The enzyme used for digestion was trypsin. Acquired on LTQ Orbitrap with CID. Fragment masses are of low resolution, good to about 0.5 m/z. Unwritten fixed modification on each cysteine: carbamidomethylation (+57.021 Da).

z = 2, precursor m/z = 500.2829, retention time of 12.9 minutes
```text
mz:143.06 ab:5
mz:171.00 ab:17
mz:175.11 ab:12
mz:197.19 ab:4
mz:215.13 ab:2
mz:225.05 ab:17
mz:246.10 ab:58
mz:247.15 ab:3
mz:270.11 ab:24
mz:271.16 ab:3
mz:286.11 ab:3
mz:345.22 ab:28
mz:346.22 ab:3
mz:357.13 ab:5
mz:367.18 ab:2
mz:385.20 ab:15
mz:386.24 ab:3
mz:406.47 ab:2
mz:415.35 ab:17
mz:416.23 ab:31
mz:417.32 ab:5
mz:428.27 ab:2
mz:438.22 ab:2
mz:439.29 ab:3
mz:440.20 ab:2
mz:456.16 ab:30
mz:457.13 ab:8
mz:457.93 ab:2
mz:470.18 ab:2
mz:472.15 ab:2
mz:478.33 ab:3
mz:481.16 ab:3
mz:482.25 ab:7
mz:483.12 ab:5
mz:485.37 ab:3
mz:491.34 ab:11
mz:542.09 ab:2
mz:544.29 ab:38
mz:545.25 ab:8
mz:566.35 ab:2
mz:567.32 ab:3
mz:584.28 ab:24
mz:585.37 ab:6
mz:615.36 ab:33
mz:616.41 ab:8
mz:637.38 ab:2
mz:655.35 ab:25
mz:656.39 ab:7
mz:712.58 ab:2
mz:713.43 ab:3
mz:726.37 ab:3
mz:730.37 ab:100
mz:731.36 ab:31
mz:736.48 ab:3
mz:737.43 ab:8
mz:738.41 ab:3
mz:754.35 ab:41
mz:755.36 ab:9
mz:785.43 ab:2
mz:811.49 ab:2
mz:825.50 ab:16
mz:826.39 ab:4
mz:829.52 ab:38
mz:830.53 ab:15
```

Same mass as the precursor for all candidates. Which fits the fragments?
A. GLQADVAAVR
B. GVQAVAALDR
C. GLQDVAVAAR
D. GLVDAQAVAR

GLVDAQAVAR (D).

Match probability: 99%
What each peak is: 143.06 = a2+, 171.00 = b2+, 175.11 = y1+, 246.10 = y2+, 270.11 = b3+, 345.22 = y3+, 367.18 = b4-H2O+, 385.20 = b4+, 386.24 = b4+ isotope, 415.35 = y8++, 416.23 = y4+, 417.32 = y4+ isotope, 438.22 = b5-H2O+, 456.16 = b5+, 457.13 = b5+ isotope, 491.34 = precursor-H2O++, 544.29 = y5+, 545.25 = y5+ isotope, 567.32 = b6-NH3+, 584.28 = b6+, 585.37 = b6+ isotope, 615.36 = y6+, 616.41 = y6+ isotope, 637.38 = b7-H2O+, 655.35 = b7+, 656.39 = b7+ isotope, 713.43 = y7-NH3+, 726.37 = a8+, 730.37 = y7+, 731.36 = y7+ isotope, 736.48 = b8-H2O+, 737.43 = b8-NH3+, 738.41 = b8-NH3+ isotope, 754.35 = b8+, 755.36 = b8+ isotope, 825.50 = b9+, 826.39 = b9+ isotope, 829.52 = y8+, 830.53 = y8+ isotope